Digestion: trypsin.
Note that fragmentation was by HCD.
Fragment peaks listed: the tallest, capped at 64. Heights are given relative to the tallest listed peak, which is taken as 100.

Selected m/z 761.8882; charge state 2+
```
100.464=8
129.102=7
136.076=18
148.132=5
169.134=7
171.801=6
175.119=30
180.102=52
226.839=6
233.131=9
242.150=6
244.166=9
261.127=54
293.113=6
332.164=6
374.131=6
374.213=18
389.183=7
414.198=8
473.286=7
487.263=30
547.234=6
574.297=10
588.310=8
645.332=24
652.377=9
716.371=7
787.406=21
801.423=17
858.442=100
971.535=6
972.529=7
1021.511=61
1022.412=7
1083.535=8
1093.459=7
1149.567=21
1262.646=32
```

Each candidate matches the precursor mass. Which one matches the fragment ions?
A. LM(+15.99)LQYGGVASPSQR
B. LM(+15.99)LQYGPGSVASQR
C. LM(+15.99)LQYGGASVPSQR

LM(+15.99)LQYGGVASPSQR, labeled A. The number of matched b and y ions is 11 for A, 8 for B and 9 for C.

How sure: 0.99
Marked peaks:
175.12,y(1)+ +R
487.26,y(4)+ +PSQ
574.30,y(5)+ +S
645.33,y(6)+ +A
801.42,y(8)+ +GV
858.44,y(9)+ +G
1021.51,y(10)+ +Y
1149.57,y(11)+ +Q
1262.65,y(12)+ +L
261.13,b(2)+ +LM(+15.99)
374.21,b(3)+ +L
233.13,a(2)+
242.15,internal LQ
389.18,internal M(+15.99)LQ
136.08,immonium Y